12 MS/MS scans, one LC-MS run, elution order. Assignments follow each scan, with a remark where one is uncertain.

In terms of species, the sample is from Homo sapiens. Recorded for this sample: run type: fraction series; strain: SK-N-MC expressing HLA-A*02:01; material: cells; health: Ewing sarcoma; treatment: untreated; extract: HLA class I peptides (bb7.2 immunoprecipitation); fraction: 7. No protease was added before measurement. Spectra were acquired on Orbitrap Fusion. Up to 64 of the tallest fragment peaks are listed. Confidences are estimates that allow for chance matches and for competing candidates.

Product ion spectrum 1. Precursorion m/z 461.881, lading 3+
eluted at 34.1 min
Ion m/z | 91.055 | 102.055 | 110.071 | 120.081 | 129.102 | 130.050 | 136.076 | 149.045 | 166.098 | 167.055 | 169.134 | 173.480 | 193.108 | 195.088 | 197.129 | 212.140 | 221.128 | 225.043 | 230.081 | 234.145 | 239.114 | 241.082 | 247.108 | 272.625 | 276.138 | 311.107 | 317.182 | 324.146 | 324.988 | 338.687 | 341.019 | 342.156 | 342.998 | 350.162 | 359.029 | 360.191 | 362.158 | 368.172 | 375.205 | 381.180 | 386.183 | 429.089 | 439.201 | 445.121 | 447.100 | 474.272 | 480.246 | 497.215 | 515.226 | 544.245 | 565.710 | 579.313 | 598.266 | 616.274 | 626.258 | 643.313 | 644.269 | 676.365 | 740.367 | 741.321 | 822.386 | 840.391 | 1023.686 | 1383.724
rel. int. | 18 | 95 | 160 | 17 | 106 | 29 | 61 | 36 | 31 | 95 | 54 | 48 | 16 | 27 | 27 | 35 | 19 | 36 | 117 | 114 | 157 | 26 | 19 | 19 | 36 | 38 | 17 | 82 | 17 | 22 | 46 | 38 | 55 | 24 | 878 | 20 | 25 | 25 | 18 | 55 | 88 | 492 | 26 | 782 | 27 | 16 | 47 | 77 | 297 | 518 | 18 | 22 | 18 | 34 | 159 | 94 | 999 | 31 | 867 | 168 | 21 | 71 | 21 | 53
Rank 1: HTFEEPVYM[Oxidation]KS
Conf.: 99%
Formula: C62H90N14O20S
Peaks accounted for:
| m/z | ion |
|---|---|
| 102.055 | imm E |
| 110.071 | imm H |
| 120.081 | imm F |
| 136.076 | imm Y |
| 169.134 | internal PV-CO |
| 197.129 | internal PV |
| 234.145 | y2 |
| 239.114 | b2 |
| 272.625 | y4++ |
| 276.138 | internal M[Oxidation]K |
| 311.107 | internal YM[Oxidation] |
| 317.182 | y3-CH4SO |
| 360.191 | internal PVY |
| 362.158 | b6-H2O++ |
| 368.172 | b3-H2O |
| 381.180 | y3 |
| 386.183 | b3 |
| 439.201 | internal YM[Oxidation]K |
| 480.246 | y4-CH4SO |
| 497.215 | b4-H2O |
| 515.226 | b4 |
| 544.245 | y4 |
| 579.313 | y5-CH4SO |
| 616.274 | a5 |
| 626.258 | b5-H2O |
| 643.313 | y5 |
| 644.269 | b5 |
| 676.365 | y6-CH4SO |
| 740.367 | y6 |
| 741.321 | b6 |
| 822.386 | b7-H2O |
| 840.391 | b7 |

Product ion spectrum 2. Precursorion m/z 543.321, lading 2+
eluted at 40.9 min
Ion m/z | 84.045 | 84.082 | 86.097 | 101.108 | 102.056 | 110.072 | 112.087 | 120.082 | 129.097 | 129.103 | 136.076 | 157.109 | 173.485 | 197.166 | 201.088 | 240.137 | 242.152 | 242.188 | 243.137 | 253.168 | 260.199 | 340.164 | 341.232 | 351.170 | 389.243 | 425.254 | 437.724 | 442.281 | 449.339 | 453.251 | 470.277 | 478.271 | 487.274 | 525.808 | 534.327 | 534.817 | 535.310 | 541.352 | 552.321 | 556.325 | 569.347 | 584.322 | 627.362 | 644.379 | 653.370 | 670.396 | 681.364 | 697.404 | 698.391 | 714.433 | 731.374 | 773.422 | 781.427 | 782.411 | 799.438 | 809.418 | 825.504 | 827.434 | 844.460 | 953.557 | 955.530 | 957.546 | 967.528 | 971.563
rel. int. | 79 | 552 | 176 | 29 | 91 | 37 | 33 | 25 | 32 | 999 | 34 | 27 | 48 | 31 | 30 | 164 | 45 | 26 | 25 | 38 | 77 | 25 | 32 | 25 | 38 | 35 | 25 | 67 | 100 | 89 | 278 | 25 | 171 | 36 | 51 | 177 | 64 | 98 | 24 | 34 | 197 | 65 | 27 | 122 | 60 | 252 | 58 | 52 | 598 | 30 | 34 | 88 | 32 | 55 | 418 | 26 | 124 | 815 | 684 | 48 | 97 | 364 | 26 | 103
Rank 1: KLAEAERVGL
Conf.: 90%
Formula: C47H84N14O15
Peaks accounted for:
| m/z | ion |
|---|---|
| 84.045 | imm E-H2O |
| 84.082 | imm K-NH3 |
| 86.097 | imm L/I |
| 101.108 | a1 |
| 102.056 | imm E |
| 112.087 | imm R-NH3 |
| 242.188 | b2 |
| 644.379 | y6 |
| 773.422 | y7 |
| 781.427 | b7-NH3 |
| 827.434 | y8-NH3 |
| 844.460 | y8 |
| 957.546 | y9 |
Probable second peptide in the scan: RLAEVEEKL, 2+, precursor 543.81. Ions: y2 260.199, b3 341.232, y3 389.243, b4 470.277, b5 569.347, b6 698.391, b8 955.530

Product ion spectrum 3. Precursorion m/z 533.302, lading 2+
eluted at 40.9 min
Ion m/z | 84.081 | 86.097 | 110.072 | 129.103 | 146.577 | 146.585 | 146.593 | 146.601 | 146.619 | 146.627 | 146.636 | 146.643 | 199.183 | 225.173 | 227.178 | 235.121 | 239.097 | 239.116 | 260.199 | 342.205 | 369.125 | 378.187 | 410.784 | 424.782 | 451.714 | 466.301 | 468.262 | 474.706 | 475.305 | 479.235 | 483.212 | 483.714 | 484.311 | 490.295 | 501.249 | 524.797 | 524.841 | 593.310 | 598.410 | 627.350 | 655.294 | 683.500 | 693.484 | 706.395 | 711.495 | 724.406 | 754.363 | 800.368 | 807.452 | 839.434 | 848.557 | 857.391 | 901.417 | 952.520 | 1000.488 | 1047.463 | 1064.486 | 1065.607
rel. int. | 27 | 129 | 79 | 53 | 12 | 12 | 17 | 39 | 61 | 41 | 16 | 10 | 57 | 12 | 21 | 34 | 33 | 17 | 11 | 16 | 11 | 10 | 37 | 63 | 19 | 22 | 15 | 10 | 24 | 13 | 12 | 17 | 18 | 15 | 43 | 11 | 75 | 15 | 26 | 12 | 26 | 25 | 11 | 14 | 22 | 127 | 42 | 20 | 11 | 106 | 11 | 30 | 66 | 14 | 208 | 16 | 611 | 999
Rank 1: LLDPHTEKL
Conf.: 99%
Formula: C48H80N12O15
Peaks accounted for:
| m/z | ion |
|---|---|
| 84.081 | imm K-NH3 |
| 86.097 | imm L/I |
| 110.072 | imm H |
| 199.183 | a2 |
| 227.178 | b2 |
| 260.199 | y2 |
| 342.205 | b3 |
| 490.295 | y4 |
| 524.797 | p-NH3++ |
| 627.350 | y5 |
| 706.395 | y6-H2O |
| 724.406 | y6 |
| 839.434 | y7 |
| 952.520 | y8 |
| 1065.607 | p |

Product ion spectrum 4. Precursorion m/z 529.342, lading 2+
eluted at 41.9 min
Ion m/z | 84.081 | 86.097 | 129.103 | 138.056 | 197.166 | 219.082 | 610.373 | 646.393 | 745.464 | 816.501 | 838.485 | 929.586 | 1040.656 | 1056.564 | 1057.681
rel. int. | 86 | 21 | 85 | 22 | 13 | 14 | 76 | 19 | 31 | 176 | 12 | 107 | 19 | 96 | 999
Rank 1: KLAVIRGVTT
Conf.: 90%
Formula: C47H88N14O13
Peaks accounted for:
| m/z | ion |
|---|---|
| 84.081 | imm K-NH3 |
| 86.097 | imm L/I |
| 646.393 | y6 |
| 745.464 | y7 |
| 816.501 | y8 |
| 929.586 | y9 |

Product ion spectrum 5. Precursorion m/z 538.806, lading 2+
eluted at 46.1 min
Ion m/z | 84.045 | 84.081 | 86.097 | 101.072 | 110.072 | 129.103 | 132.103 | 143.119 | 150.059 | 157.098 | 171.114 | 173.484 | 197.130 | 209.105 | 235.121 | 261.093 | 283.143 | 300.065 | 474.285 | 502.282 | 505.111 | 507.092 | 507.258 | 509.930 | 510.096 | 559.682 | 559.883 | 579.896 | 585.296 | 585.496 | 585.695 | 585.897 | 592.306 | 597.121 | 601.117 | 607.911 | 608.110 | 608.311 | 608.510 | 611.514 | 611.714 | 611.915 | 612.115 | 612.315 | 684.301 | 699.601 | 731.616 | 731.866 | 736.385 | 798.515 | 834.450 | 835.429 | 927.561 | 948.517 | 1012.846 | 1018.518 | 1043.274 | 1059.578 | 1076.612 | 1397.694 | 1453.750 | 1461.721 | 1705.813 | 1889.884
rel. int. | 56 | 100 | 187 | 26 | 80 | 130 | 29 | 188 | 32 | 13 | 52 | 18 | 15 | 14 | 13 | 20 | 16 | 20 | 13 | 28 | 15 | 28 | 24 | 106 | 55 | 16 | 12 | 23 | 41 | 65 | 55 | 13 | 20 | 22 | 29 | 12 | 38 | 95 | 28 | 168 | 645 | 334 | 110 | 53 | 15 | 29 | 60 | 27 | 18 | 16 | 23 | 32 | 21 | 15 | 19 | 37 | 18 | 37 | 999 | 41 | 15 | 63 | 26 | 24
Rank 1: KLIKDVTEM
Conf.: 90%
Formula: C47H85N11O15S
Peaks accounted for:
| m/z | ion |
|---|---|
| 84.045 | imm E-H2O |
| 84.081 | imm K-NH3 |
| 86.097 | imm L/I |
| 150.059 | y1 |
| 261.093 | y2-H2O |
| 798.515 | b7 |
| 835.429 | y7 |
| 927.561 | b8 |
| 948.517 | y8 |
| 1076.612 | p |

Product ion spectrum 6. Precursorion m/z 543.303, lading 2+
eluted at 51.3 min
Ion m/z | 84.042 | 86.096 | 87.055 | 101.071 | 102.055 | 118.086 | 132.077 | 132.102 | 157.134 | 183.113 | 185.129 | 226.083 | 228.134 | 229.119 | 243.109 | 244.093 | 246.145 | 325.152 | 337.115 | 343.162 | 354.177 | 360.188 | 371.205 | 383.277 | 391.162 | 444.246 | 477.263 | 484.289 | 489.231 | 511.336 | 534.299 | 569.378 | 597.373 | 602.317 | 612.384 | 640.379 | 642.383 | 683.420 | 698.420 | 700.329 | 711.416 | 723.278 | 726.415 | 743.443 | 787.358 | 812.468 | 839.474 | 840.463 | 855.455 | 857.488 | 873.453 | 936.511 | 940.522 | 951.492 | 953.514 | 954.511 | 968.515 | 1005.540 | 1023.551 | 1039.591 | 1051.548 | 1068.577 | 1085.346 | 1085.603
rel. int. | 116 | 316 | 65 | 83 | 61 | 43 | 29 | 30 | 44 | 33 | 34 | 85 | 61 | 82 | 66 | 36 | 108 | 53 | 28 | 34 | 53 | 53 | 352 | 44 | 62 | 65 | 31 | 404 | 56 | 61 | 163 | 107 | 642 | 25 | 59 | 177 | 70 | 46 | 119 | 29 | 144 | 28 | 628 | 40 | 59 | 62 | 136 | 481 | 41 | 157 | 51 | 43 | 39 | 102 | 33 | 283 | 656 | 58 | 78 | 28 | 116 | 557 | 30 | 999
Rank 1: RVDILENQV
Conf.: 60%
Other possibilities: RVDIIENQV (prob. 35%)
These differ only by I and L, which have the same mass.
Peaks accounted for, taking the likeliest candidate:
| m/z | ion |
|---|---|
| 86.096 | imm L/I |
| 87.055 | imm N |
| 101.071 | imm Q |
| 102.055 | imm E |
| 118.086 | y1 |
| 226.083 | internal EN-H2O |
| 228.134 | y2-H2O |
| 229.119 | y2-NH3 |
| 243.109 | internal NQ |
| 244.093 | internal EN |
| 246.145 | y2 |
| 343.162 | y3-NH3 |
| 354.177 | b3-NH3 |
| 360.188 | y3 |
| 371.205 | b3 |
| 484.289 | b4 |
| 489.231 | y4 |
| 534.299 | p-H2O++ |
| 569.378 | a5 |
| 597.373 | b5 |
| 602.317 | y5 |
| 698.420 | a6 |
| 726.415 | b6 |
| 812.468 | a7 |
| 840.463 | b7 |
| 940.522 | a8 |
| 951.492 | b8-NH3 |
| 968.515 | b8 |
| 1085.603 | p |
Probable second peptide in the scan: RILQEAQNL, 2+, precursor 542.81. Ions: y1 132.102, b3 383.277, b4 511.336, b5 640.379, b6 711.416, b7 839.474, b8 953.514

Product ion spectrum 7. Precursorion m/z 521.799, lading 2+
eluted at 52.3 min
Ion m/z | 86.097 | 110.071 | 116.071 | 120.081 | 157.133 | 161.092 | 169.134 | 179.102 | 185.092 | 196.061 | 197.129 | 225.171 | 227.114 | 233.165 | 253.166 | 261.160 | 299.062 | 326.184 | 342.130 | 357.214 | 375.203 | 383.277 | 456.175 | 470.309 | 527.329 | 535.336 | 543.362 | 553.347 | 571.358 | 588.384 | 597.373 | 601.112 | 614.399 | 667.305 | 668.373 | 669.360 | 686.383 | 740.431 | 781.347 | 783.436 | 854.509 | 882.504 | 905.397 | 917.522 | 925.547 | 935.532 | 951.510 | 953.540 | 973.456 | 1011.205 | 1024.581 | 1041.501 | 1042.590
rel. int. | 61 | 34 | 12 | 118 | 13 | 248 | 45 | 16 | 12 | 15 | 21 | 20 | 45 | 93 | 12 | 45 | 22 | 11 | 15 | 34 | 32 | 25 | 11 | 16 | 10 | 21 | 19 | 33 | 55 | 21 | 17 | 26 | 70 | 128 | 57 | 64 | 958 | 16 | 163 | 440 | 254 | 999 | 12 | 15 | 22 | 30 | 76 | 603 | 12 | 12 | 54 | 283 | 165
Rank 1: RLLSTDPVAA
Conf.: 99%
Formula: C45H79N13O15
Peaks accounted for:
| m/z | ion |
|---|---|
| 86.097 | imm L/I |
| 161.092 | y2 |
| 169.134 | internal PV-CO |
| 197.129 | internal PV |
| 253.166 | b2-NH3 |
| 357.214 | y4 |
| 383.277 | b3 |
| 470.309 | b4 |
| 543.362 | a5 |
| 553.347 | b5-H2O |
| 571.358 | b5 |
| 668.373 | b6-H2O |
| 669.360 | b6-NH3 |
| 686.383 | b6 |
| 783.436 | b7 |
| 854.509 | a8 |
| 882.504 | b8 |
| 925.547 | a9 |
| 935.532 | b9-H2O |
| 953.540 | b9 |
| 1042.590 | p |

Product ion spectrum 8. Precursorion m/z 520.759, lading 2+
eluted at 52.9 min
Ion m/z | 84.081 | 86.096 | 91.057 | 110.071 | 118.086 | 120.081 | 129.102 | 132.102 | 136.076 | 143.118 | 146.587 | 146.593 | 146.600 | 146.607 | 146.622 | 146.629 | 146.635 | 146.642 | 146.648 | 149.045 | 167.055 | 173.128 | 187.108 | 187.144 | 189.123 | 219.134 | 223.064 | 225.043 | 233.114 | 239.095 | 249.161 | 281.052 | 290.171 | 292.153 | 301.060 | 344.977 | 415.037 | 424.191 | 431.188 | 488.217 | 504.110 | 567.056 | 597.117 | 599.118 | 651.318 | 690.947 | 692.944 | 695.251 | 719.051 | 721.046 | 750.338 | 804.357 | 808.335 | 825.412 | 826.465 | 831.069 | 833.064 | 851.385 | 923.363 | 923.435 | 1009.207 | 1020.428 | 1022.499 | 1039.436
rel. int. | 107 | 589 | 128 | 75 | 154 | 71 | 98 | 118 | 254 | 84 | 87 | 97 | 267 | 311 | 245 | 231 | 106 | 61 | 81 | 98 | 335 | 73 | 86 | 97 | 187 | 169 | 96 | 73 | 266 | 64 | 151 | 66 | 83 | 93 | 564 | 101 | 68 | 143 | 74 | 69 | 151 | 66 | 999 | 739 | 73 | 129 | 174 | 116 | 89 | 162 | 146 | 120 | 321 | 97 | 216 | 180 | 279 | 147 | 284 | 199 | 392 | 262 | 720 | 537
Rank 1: YIM[Oxidation]VQGNTV
Conf.: 90%
Formula: C45H73N11O15S
Peaks accounted for:
| m/z | ion |
|---|---|
| 86.096 | imm L/I |
| 118.086 | y1 |
| 136.076 | imm Y |
| 219.134 | y2 |
| 249.161 | a2 |
| 424.191 | b3 |
| 651.318 | b5 |
| 923.435 | b8 |

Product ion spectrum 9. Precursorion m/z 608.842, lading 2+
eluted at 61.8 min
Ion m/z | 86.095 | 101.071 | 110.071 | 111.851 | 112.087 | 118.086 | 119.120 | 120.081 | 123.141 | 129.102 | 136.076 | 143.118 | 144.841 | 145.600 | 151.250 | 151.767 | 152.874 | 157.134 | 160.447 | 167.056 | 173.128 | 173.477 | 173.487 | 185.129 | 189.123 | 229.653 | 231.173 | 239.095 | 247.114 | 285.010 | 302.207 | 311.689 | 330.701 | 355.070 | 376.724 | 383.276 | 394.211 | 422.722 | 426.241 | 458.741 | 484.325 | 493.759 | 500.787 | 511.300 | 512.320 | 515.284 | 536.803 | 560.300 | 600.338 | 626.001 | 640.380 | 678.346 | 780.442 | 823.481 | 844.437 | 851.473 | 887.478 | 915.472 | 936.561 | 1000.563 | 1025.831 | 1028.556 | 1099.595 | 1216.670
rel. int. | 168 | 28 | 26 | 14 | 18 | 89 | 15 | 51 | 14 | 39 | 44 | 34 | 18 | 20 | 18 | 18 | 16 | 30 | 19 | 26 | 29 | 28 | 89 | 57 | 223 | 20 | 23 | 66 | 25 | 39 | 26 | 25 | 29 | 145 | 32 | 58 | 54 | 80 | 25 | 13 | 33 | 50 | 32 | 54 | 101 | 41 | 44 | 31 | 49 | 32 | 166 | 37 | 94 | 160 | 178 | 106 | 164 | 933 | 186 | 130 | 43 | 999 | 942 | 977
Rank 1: RLLEQM[Oxidation]GALAV
Conf.: 99%
Formula: C52H93N15O16S
Peaks accounted for:
| m/z | ion |
|---|---|
| 86.095 | imm L/I |
| 101.071 | imm Q |
| 112.087 | imm R-NH3 |
| 118.086 | y1 |
| 157.134 | internal AL-CO |
| 185.129 | internal AL |
| 189.123 | y2 |
| 302.207 | y3 |
| 311.689 | b5-H2O++ |
| 383.276 | b3 |
| 394.211 | b6++ |
| 422.722 | b7++ |
| 484.325 | a4 |
| 512.320 | b4 |
| 640.380 | b5 |
| 780.442 | b7-CH4SO |
| 844.437 | b7 |
| 851.473 | b8-CH4SO |
| 887.478 | a8 |
| 915.472 | b8 |
| 1000.563 | a9 |
| 1028.556 | b9 |
| 1099.595 | b10 |
| 1216.670 | p |

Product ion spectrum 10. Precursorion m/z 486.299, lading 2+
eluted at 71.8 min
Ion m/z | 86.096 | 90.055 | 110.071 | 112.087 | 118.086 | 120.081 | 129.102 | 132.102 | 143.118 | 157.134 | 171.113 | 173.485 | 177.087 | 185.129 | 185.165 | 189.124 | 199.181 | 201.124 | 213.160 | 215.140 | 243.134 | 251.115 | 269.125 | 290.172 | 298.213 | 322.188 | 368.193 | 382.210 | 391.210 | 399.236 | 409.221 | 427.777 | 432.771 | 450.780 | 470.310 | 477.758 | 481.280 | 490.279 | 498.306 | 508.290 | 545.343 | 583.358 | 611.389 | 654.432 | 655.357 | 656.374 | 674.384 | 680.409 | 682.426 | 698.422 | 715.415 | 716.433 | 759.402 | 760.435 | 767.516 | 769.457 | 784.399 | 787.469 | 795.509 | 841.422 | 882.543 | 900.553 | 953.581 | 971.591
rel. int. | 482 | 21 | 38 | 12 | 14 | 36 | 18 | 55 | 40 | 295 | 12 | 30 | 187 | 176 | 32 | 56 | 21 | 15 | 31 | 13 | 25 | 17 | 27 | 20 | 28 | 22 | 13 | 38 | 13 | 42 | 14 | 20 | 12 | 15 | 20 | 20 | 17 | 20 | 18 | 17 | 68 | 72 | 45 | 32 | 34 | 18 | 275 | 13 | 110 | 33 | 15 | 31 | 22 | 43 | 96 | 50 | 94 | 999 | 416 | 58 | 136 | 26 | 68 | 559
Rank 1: ALLERVLSA
Conf.: 99%
Formula: C43H78N12O13
Peaks accounted for:
| m/z | ion |
|---|---|
| 86.096 | imm L/I |
| 90.055 | y1 |
| 112.087 | imm R-NH3 |
| 157.134 | a2 |
| 177.087 | y2 |
| 185.129 | b2 |
| 185.165 | internal VL-CO |
| 201.124 | internal LS |
| 213.160 | internal VL |
| 215.140 | internal LE-CO |
| 243.134 | internal LE |
| 290.172 | y3 |
| 298.213 | b3 |
| 399.236 | internal LER |
| 432.771 | b8-H2O++ |
| 450.780 | y8++ |
| 498.306 | internal LERV |
| 545.343 | y5 |
| 583.358 | b5 |
| 654.432 | a6 |
| 656.374 | y6-H2O |
| 674.384 | y6 |
| 682.426 | b6 |
| 767.516 | a7 |
| 769.457 | y7-H2O |
| 787.469 | y7 |
| 795.509 | b7 |
| 882.543 | b8 |
| 900.553 | y8 |
| 971.591 | p |
Probable second peptide in the scan: ALHSVFEGL, 2+, precursor 486.76. Ions: y1 132.102, y2 189.124, b3 322.188, b4 409.221, b5 508.290, b6 655.357, b7 784.399, b8 841.422

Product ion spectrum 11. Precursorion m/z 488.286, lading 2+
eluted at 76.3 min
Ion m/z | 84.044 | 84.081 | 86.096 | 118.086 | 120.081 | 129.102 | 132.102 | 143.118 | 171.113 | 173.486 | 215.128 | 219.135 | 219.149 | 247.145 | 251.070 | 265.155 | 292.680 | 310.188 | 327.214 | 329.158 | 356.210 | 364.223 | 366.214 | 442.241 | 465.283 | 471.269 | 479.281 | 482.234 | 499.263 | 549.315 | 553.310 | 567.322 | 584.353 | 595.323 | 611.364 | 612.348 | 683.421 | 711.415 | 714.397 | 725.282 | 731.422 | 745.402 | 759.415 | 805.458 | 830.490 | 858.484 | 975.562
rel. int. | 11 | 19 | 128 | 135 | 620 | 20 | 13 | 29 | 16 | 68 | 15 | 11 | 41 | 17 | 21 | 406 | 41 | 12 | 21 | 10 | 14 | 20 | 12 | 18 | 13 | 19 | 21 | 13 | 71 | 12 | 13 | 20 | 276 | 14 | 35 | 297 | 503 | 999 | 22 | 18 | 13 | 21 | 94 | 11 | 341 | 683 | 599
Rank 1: GLRDGIVFV
Conf.: 99%
Formula: C45H74N12O12
Peaks accounted for:
| m/z | ion |
|---|---|
| 86.096 | imm L/I |
| 118.086 | y1 |
| 120.081 | imm F |
| 143.118 | a2 |
| 171.113 | b2 |
| 247.145 | y2-H2O |
| 265.155 | y2 |
| 310.188 | b3-NH3 |
| 327.214 | b3 |
| 329.158 | internal RDG |
| 356.210 | b7++ |
| 364.223 | y3 |
| 442.241 | b4 |
| 471.269 | a5 |
| 479.281 | p-H2O++ |
| 482.234 | b5-NH3 |
| 499.263 | b5 |
| 584.353 | a6 |
| 595.323 | b6-NH3 |
| 612.348 | b6 |
| 683.421 | a7 |
| 711.415 | b7 |
| 805.458 | y7 |
| 830.490 | a8 |
| 858.484 | b8 |
| 975.562 | p |

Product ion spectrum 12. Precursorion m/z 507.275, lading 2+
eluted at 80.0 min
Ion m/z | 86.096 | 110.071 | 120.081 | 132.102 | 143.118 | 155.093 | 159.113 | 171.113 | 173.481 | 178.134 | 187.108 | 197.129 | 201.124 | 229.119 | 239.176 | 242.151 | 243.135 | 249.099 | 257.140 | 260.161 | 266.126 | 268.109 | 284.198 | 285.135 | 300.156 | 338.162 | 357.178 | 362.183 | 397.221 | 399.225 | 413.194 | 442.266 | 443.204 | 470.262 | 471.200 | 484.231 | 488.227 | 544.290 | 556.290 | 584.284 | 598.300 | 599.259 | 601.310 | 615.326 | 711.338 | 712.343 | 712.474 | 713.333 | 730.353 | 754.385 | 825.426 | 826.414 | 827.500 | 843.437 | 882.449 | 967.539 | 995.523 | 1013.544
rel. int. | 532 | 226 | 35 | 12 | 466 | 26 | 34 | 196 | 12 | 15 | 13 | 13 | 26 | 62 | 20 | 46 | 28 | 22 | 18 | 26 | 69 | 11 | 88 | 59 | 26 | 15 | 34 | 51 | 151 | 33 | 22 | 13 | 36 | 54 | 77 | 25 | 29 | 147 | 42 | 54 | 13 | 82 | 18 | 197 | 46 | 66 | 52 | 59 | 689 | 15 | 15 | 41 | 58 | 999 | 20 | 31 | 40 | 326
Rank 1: GIIDAFHQI
Conf.: 99%
Formula: C47H72N12O13
Peaks accounted for:
| m/z | ion |
|---|---|
| 86.096 | imm L/I |
| 110.071 | imm H |
| 120.081 | imm F |
| 132.102 | y1 |
| 143.118 | a2 |
| 171.113 | b2 |
| 201.124 | internal ID-CO |
| 229.119 | internal ID |
| 242.151 | y2-H2O |
| 243.135 | y2-NH3 |
| 257.140 | internal FH-CO |
| 260.161 | y2 |
| 266.126 | internal HQ |
| 284.198 | b3 |
| 285.135 | internal FH |
| 300.156 | internal IDA |
| 397.221 | y3 |
| 399.225 | b4 |
| 413.194 | internal FHQ |
| 442.266 | a5 |
| 470.262 | b5 |
| 471.200 | internal DAFH |
| 484.231 | internal AFHQ |
| 544.290 | y4 |
| 598.300 | y5-NH3 |
| 615.326 | y5 |
| 712.343 | y6-H2O |
| 713.333 | y6-NH3 |
| 730.353 | y6 |
| 754.385 | b7 |
| 825.426 | y7-H2O |
| 826.414 | y7-NH3 |
| 843.437 | y7 |
| 882.449 | b8 |
| 1013.544 | p |